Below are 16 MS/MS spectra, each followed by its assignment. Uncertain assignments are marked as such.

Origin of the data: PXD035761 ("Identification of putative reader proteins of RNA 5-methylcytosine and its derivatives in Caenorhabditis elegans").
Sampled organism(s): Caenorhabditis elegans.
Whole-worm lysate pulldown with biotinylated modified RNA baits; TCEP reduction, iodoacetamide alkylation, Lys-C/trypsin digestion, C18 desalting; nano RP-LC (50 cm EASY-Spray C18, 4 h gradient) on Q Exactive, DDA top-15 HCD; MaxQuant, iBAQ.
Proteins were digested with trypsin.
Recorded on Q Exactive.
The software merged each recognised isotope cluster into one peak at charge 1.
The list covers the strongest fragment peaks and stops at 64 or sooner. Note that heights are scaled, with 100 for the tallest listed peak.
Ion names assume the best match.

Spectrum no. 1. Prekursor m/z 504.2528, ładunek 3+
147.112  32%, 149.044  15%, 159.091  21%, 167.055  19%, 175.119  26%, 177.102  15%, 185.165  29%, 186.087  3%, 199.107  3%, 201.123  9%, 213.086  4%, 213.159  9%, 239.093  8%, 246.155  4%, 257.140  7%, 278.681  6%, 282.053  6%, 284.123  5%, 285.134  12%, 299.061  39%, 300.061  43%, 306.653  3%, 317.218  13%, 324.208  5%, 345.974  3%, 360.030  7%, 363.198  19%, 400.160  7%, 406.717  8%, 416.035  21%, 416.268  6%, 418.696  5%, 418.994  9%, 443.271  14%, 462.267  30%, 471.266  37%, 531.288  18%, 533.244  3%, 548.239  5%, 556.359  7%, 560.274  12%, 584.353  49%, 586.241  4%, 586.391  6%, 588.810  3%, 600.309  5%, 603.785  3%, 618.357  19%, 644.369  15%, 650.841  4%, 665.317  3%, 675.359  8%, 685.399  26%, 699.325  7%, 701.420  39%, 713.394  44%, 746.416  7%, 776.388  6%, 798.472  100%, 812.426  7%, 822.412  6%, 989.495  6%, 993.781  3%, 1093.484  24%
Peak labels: 147.112 y1 | 812.426 y7 | 406.717 y7^2 | 285.134 b2 | 400.160 b3 | 586.241 b4 | 699.325 b5 | 418.696 b6^2 | 1093.484 b8 | 603.785 b9^2 | 201.123 y2-NH3 | 257.140 a2 | 159.091 imm. W
Sequence: HFDWLHEQLSAK
Confidence: 99%
Molecular formula: C70H99N19O19 | Calculated mass: 1509.7365 Da | Mass error: +0.1 ppm | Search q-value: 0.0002

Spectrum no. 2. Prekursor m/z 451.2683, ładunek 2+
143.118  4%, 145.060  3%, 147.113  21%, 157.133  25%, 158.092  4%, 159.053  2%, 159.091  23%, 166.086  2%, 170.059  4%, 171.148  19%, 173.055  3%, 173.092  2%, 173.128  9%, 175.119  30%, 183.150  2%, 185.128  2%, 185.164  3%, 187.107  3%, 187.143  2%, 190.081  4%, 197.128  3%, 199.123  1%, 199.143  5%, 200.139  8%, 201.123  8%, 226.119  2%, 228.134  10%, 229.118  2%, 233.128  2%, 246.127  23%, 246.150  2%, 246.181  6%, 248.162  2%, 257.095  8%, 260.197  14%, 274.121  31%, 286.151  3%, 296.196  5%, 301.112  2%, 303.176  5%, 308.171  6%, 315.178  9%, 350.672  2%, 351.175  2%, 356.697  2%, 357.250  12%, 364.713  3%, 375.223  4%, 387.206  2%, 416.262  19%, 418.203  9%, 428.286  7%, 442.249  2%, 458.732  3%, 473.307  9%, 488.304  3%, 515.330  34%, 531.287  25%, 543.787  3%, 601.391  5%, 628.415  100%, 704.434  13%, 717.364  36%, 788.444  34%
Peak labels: 175.119 y1 | 303.176 y2 | 416.262 y3 | 515.330 y4 | 628.415 y5 | 788.444 y6 | 274.121 b2 | 387.206 b3 | 158.092 y1-NH3 | 286.151 y2-NH3 | 246.127 a2
Sequence: LC[Carbamidomethyl]LVIQR
Confidence: 99%
Molecular formula: C39H72N12O10S | Calculated mass: 900.5215 Da | Mass error: +0.6 ppm | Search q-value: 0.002

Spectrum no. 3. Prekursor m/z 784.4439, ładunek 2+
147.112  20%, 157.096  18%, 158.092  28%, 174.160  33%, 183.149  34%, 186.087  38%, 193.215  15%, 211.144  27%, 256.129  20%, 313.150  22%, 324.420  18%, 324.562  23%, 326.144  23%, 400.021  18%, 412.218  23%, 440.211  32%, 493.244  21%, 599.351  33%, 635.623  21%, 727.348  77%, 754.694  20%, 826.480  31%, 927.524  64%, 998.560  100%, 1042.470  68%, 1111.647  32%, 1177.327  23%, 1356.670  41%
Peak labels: 599.351 y5 | 826.480 y7 | 927.524 y8 | 998.560 y9 | 1111.647 y10 | 186.087 b2 | 326.144 b4-H2O | 440.211 b5-NH3 | 158.092 a2 | 183.149 int LP-CO | 211.144 int LP
Sequence: NASALLATNLPVVER
Confidence: 90%
Molecular formula: C68H118N20O22 | Calculated mass: 1566.8730 Da | Mass error: +0.2 ppm | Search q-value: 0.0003

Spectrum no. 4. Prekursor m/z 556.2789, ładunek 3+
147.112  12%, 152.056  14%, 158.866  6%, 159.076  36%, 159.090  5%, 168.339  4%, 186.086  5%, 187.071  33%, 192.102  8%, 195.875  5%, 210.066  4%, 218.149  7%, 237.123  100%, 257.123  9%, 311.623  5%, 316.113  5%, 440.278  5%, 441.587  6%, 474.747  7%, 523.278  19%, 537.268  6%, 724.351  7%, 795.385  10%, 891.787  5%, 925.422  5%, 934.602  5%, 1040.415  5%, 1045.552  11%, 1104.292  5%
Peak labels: 147.112 y1 | 218.149 y2 | 474.747 y8^2 | 1045.552 y9 | 523.278 y9^2 | 237.123 a2 | 186.086 int NA | 257.123 int NAA
Sequence: TYNAATPHDFAFIAK
Confidence: 90%
Molecular formula: C78H111N19O22 | Calculated mass: 1665.8151 Da | Mass error: -0.1 ppm | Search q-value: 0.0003

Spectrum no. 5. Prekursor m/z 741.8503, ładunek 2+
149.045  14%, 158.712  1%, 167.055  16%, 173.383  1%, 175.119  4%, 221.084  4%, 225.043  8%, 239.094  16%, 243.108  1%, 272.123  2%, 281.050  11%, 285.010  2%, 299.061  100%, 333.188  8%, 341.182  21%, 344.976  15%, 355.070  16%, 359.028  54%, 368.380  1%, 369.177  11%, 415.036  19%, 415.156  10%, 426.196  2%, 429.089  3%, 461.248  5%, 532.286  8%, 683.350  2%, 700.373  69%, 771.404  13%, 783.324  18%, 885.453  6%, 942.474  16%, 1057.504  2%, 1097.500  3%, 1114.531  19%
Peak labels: 175.119 y1 | 333.188 y3 | 461.248 y4 | 532.286 y5 | 700.373 y7 | 771.404 y8 | 885.453 y9 | 942.474 y10 | 1057.504 y11 | 1114.531 y12 | 369.177 b4 | 426.196 b5 | 783.324 b9 | 683.350 y7-NH3 | 1097.500 y12-NH3 | 341.182 a4 | 243.108 int GNA | 272.123 int VGD
Sequence: [Gln->pyro-Glu]-QSAVGDGNAPAAQSAR
Confidence: 99%
Molecular formula: C59H95N21O24 | Calculated mass: 1481.6859 Da | Mass error: +0.1 ppm | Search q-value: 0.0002

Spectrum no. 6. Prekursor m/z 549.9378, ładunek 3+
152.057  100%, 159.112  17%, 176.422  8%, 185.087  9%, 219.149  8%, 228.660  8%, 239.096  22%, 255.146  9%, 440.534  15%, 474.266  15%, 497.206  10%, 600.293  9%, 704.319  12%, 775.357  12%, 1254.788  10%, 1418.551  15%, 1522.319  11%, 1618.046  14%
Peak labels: 474.266 y4 | 704.319 y6 | 775.357 y7 | 255.146 y2-NH3
Sequence: GDNQLVVFADDTTPR
Confidence: 60%

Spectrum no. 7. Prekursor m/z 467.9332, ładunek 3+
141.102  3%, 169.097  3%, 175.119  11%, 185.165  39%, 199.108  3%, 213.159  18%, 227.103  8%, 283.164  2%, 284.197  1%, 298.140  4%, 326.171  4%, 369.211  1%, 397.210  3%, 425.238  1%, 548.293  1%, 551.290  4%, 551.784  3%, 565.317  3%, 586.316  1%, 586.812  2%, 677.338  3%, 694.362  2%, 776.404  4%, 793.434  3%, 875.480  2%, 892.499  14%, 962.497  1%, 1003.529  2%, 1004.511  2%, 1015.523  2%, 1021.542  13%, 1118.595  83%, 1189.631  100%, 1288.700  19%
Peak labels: 175.119 y1 | 565.317 y4 | 283.164 y4^2 | 694.362 y5 | 793.434 y6 | 892.499 y7 | 1021.542 y8 | 1118.595 y9 | 1189.631 y10 | 1288.700 y11 | 213.159 b2 | 284.197 b3 | 548.293 y4-NH3 | 677.338 y5-NH3 | 776.404 y6-NH3 | 875.480 y7-NH3 | 1003.529 y8-H2O | 1004.511 y8-NH3 | 551.290 y9-NH3^2 | 586.316 y10-H2O^2 | 586.812 y10-NH3^2 | 185.165 a2 | 141.102 int AP-CO | 169.097 int AP | 199.108 int PE-CO | 227.103 int PE | 298.140 int APE | 326.171 int PEV | 397.210 int VAPE | 425.238 int PEVV
Sequence: LVAPEVVEAYRR
Confidence: 99%
Molecular formula: C63H104N18O18 | Calculated mass: 1400.7776 Da | Mass error: +0.1 ppm | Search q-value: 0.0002

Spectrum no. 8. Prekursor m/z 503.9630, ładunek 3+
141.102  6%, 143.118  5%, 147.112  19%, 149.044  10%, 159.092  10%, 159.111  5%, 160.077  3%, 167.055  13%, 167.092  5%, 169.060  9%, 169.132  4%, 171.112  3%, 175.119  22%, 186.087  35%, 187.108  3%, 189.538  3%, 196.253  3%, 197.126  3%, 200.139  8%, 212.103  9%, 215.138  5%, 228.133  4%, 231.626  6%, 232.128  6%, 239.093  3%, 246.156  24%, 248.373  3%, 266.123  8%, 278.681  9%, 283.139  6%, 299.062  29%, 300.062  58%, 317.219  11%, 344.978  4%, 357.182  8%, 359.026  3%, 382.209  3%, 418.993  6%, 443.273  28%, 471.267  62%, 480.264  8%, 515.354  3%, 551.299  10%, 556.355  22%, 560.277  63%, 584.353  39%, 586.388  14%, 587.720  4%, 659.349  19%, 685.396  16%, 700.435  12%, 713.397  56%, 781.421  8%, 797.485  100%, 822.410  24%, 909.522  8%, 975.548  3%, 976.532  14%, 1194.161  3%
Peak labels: 147.112 y1 | 317.219 y3 | 159.111 y3^2 | 515.354 y5 | 586.388 y6 | 700.435 y7 | 797.485 y8 | 471.267 b5 | 584.353 b6 | 713.397 b7 | 443.273 a5 | 556.355 a6 | 685.396 a7 | 228.133 int GGI | 283.139 int PNA | 382.209 int PNAV
Sequence: SRGGILEPNAVVGIK
Confidence: 99%
Molecular formula: C66H116N20O20 | Calculated mass: 1508.8675 Da | Mass error: -0.2 ppm | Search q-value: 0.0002

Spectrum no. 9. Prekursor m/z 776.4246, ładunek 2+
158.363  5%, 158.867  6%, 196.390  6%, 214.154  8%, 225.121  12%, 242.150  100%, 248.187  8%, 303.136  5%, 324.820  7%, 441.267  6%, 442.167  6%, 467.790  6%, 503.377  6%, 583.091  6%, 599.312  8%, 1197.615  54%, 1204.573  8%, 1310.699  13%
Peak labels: 1197.615 y10 | 599.312 y10^2 | 1310.699 y11 | 242.150 b2 | 225.121 b2-NH3 | 214.154 a2
Sequence: LQIPFNTLYDLSK
Confidence: 60%

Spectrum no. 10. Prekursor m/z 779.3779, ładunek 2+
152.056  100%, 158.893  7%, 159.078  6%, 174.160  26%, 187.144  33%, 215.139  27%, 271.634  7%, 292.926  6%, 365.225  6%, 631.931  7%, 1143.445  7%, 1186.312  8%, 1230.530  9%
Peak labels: 1230.530 y11 | 215.139 b2 | 187.144 a2
Sequence: TLIC[Carbamidomethyl]DSSTTVGEFK
Confidence: 60%

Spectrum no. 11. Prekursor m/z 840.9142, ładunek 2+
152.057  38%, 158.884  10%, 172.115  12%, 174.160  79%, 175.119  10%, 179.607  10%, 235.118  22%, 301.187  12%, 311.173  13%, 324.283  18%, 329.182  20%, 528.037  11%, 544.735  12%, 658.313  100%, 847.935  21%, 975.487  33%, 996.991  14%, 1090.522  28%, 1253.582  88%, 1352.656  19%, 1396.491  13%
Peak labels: 175.119 y1 | 658.313 y5 | 975.487 y8 | 1090.522 y9 | 1253.582 y10 | 1352.656 y11 | 329.182 b4 | 311.173 b4-H2O | 301.187 a4
Sequence: AGTVVYDFAVPEEQR
Confidence: 90%
Molecular formula: C75H113N19O25 | Calculated mass: 1679.8155 Da | Mass error: -1.0 ppm | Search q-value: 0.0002

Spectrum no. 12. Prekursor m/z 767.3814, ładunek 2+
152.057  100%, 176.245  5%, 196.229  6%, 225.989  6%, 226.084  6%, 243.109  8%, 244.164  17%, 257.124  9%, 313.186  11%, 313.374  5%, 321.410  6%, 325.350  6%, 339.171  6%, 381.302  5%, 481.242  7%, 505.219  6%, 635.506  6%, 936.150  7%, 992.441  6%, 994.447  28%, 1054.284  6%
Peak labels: 244.164 y2 | 994.447 y9 | 313.186 b3
Sequence: LAQQVAEASNYDPK
Confidence: 60%

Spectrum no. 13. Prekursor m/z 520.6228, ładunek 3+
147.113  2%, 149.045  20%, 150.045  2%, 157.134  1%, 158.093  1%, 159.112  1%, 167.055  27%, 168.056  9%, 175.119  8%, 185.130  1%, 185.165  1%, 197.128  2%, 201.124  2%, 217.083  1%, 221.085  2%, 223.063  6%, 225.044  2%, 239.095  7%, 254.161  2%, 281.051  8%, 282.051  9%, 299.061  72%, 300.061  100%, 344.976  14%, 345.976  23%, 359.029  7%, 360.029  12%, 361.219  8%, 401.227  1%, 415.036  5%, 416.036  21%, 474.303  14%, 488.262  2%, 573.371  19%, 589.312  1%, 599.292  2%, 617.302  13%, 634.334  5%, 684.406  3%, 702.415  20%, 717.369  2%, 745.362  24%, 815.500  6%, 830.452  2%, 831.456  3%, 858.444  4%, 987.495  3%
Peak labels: 175.119 y1 | 361.219 y3 | 474.303 y4 | 573.371 y5 | 702.415 y6 | 815.500 y7 | 254.161 b2 | 401.227 b3 | 488.262 b4 | 617.302 b5 | 745.362 b6 | 858.444 b7 | 987.495 b8 | 158.093 y1-NH3 | 684.406 y6-H2O | 599.292 b5-H2O | 589.312 a5 | 717.369 a6 | 830.452 a7
Sequence: RPFSEQIEVLSVR
Confidence: 99%
Molecular formula: C69H114N20O21 | Calculated mass: 1558.8467 Da | Mass error: -0.1 ppm | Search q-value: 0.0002

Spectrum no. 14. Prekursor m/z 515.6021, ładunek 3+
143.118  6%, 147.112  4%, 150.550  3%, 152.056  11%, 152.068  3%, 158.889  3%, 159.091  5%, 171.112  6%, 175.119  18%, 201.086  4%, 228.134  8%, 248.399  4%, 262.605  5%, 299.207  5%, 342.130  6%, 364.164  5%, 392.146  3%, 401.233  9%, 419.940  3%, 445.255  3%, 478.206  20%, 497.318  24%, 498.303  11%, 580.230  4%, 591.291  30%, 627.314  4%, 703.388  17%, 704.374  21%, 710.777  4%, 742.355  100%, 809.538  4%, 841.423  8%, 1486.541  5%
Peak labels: 147.112 y1 | 364.164 y3 | 478.206 y4 | 591.291 y5 | 704.374 y6 | 401.233 b3 | 742.355 b6 | 841.423 b7 | 228.134 int IN | 342.130 int PED
Sequence: RIMPEDVIINC[Carbamidomethyl]GK
Confidence: 99%
Molecular formula: C65H113N19O20S2 | Calculated mass: 1543.7851 Da | Mass error: -0.4 ppm | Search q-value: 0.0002

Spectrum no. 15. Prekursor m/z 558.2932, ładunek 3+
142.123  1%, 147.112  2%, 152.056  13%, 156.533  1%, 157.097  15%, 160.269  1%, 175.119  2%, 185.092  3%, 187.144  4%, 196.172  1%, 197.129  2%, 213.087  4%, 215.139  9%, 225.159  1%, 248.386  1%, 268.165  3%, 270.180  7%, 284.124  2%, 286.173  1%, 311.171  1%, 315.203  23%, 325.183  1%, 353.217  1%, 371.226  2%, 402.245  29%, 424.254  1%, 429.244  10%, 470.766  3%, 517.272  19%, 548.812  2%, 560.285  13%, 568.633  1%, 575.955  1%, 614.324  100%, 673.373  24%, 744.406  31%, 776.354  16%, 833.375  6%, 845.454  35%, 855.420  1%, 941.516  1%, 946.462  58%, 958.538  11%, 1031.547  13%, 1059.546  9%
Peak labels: 175.119 y1 | 402.245 y4 | 517.272 y5 | 614.324 y6 | 776.354 b6 | 946.462 b8 | 1059.546 b9 | 1031.547 a9 | 157.097 int VG | 185.092 int PD-CO | 213.087 int PD | 268.165 int GIP | 284.124 int PDA
Sequence: FDREIDIGIPDAVGR
Confidence: 90%
Molecular formula: C73H117N21O24 | Calculated mass: 1671.8580 Da | Mass error: -0.2 ppm | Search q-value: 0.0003

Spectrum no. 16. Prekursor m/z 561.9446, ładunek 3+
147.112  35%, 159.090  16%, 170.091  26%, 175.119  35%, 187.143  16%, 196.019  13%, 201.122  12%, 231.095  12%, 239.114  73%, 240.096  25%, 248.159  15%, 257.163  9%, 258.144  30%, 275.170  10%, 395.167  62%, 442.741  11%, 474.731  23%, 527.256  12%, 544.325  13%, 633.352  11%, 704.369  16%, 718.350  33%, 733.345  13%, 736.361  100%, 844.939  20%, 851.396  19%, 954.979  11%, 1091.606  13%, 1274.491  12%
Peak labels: 147.112 y1 | 275.170 y2 | 704.369 y6 | 851.396 y7 | 474.731 y8^2 | 736.361 b7 | 258.144 y2-NH3 | 718.350 b7-H2O | 201.122 a2 | 395.167 int HAAD
Sequence: EVLHAADPM[Oxidation]ANMIQK
Confidence: 85%
Molecular formula: C71H118N20O23S2 | Calculated mass: 1682.8120 Da | Mass error: -0.0 ppm | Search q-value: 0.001